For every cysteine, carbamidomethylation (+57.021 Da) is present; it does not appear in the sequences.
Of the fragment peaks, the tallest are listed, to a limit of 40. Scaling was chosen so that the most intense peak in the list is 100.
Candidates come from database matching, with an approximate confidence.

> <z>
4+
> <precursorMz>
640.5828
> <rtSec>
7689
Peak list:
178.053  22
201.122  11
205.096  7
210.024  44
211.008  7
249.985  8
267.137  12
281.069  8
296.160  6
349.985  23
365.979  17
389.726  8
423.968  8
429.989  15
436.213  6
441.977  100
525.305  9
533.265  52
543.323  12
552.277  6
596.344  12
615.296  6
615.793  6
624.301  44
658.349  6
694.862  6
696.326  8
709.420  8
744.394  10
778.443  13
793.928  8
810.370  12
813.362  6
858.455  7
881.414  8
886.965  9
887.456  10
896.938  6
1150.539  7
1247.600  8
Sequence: TPAALAALSLTGSGTPPTAANYPSSSR [probable, 90%]
Chemical formula: C110H179N31O39
Calculated mass: 2558.2976 Da
Mass error: +1.7 ppm
Share of listed intensity explained: 38%
Peak assignments: y5 = 533.265; y12 2+ = 624.301; b9-H2O = 778.443; b7 = 596.344; y7 = 810.370; y5 2+ = 267.137; b6 = 525.305; y6 = 696.326; b8 = 709.420; y8 = 881.414; y12 = 1247.600; y11 = 1150.539; y12-NH3 2+ = 615.793; internal-PPTAAN = 552.277; internal-TPP = 296.160; y12-H2O 2+ = 615.296; y4 = 436.213

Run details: Species listed for the study: Homo sapiens and Mus musculus. Proteolysis: trypsin. Data were collected on Q Exactive.